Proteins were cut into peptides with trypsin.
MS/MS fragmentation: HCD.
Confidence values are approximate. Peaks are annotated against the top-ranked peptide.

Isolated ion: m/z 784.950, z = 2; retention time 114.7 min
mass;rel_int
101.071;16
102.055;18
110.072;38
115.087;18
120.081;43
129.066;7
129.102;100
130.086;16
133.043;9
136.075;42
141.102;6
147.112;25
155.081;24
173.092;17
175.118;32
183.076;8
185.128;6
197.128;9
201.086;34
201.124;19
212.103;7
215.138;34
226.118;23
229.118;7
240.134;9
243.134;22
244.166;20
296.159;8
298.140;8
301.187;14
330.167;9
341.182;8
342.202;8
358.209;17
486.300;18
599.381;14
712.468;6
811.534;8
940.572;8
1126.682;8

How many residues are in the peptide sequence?
14 residues in total.

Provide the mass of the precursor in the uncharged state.
1567.885 Da, found by subtracting 1.00728 from the m/z and multiplying the difference by 2.

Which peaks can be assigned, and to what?
y1 at 147.112; y2 at 244.166; y3 at 358.209; y4 at 486.300; y5 at 599.381; y6 at 712.468; y7 at 811.534; y8 at 940.572; y10 at 1126.682; b2 at 201.086; y1-18 at 129.102; y1-17 at 130.086; y3-17 at 341.182; b2-18 at 183.076; b3-18 at 296.159; a1 at 102.055; a2 at 173.092; internal LES at 330.167; internal EVL at 342.202

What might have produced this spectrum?
EALESVEVLIKNPK, 99%

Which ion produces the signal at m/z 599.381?
m/z 599.381 is due to y5, that is, the last 5 residues (IKNPK), charge 1+.

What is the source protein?
Cytoskeleton-associated protein 5 (CKAP5, Q14008), residues 298 to 311.

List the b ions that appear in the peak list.
b2.

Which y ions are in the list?
y1, y2, y3, y4, y5, y6, y7, y8 and y10.